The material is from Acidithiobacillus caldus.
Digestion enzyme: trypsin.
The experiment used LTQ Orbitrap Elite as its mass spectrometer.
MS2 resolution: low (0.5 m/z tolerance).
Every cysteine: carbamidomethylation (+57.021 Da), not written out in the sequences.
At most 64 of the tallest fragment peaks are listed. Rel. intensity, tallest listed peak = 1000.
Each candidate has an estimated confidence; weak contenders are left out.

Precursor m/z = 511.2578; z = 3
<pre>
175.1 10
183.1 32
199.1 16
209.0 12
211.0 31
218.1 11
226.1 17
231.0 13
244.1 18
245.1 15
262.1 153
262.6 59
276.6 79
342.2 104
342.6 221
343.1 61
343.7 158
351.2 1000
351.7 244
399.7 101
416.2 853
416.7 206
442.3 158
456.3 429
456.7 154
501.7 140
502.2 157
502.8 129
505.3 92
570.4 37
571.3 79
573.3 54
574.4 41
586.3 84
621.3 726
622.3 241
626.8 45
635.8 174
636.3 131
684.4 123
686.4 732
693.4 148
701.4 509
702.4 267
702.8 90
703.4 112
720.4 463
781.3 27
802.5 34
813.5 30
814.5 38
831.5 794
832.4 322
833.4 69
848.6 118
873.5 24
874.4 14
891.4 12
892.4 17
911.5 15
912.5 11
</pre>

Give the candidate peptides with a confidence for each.
KRTAEDPITEEDK
Probability correct: 99%

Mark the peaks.
262.1: y2
621.3: y5
831.5: y7
416.2: y7^2+
586.3: b5
701.4: b6
351.2: b6^2+
399.7: b7^2+
911.5: b8
456.3: b8^2+
571.3: b10^2+
635.8: b11^2+
502.2: y4-18
813.5: y7-18
814.5: y7-17
342.2: b6-18^2+
781.3: b7-17
626.8: b11-18^2+
684.4: b12-18^2+ or b6-17
693.4: b12^2+ or y12-18^2+
505.3: prec-18^3+
622.3: y5 M+1
832.4: y7 M+1
912.5: b8 M+1

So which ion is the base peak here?
The annotation at m/z 351.2 is b6^2+, which stands for the first 6 residues (KRTAED), charge 2+.

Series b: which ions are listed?
b5, b6, b7, b8, b10 and b11.

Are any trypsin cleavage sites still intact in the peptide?
missed=2; after K1 and R2.